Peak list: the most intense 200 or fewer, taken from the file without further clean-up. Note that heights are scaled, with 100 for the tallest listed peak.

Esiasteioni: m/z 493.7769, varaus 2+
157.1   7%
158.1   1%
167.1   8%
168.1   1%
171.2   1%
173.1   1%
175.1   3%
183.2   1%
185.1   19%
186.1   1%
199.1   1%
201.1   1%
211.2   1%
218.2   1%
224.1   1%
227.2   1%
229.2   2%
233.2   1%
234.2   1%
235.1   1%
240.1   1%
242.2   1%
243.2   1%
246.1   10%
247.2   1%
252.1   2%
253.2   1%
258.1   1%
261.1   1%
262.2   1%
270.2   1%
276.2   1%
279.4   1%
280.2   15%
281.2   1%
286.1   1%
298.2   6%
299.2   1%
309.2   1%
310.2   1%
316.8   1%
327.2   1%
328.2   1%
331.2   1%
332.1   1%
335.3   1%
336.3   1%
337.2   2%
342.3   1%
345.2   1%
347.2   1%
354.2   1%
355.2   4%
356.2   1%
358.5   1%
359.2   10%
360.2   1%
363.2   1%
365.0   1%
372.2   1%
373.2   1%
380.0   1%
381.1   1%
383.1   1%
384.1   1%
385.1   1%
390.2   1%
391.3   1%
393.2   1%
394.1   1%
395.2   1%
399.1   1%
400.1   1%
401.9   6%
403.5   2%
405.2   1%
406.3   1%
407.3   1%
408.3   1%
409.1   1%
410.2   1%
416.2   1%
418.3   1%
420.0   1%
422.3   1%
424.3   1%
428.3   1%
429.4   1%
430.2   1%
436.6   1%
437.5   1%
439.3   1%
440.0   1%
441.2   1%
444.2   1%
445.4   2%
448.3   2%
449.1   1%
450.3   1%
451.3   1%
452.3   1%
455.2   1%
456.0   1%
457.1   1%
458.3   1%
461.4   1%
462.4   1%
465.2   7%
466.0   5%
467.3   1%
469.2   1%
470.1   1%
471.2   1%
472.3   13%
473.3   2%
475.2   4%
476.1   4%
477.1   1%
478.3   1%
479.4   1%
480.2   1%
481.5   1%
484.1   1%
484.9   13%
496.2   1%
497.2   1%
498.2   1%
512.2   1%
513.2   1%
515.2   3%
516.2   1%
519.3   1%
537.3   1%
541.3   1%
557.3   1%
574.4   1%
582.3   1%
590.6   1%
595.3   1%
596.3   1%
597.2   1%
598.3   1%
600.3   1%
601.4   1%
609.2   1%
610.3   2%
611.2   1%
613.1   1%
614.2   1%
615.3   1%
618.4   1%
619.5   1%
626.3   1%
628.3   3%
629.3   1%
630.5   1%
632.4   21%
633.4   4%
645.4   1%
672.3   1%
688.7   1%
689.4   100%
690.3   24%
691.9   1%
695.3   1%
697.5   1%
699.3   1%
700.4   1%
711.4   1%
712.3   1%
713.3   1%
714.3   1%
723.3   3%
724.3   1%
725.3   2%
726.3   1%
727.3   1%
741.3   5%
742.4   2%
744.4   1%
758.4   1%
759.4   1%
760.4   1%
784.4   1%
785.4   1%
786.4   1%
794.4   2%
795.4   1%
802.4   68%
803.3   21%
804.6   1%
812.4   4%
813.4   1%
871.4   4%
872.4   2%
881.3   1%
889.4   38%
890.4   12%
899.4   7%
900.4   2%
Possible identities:
1) PSIGC[Carbamidomethyl]LLAR [99%]
PTMs: carbamidomethylation on C5
Chemical formula: C42H75N13O12S
Mass error: +1.4 ppm
Cleavages seen: 8 of 8
Neutral mass: 985.539 Da
Residues whose order the peaks leave open: none
Annotated peaks: 175.1 is y1 +R, 246.1 is y2 +A, 359.2 is y3 +L, 472.3 is y4 +L, 632.4 is y5 +C[Carbamidomethyl], 689.4 is y6 +G, 802.4 is y7 +I, 401.9 is y7^2, 889.4 is y8 +S, 185.1 is b2 +PS, 298.2 is b3 +I, 355.2 is b4 +G, 515.2 is b5 +C[Carbamidomethyl], 628.3 is b6 +L, 741.3 is b7 +L, 812.4 is b8 +A, 167.1 is b2-18, 280.2 is b3-18, 723.3 is b7-18, 484.9 is p-18^2, 356.2 is b4 13C, 360.2 is y3 13C, 473.3 is y4 13C, 516.2 is b5 13C, 629.3 is b6 13C, 633.4 is y5 13C, 690.3 is y6 13C, 724.3 is b7-18 13C, 742.4 is b7 13C, 803.3 is y7 13C, 813.4 is b8 13C, 890.4 is y8 13C

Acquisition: Recorded for this sample: run type: standard; material: synthetic tryptic peptide pool. Acquisition: CID on Orbitrap Fusion ETD. Low-resolution MS/MS; allow 0.5 m/z on fragment masses. No biological sample was used; the peptides were synthesised.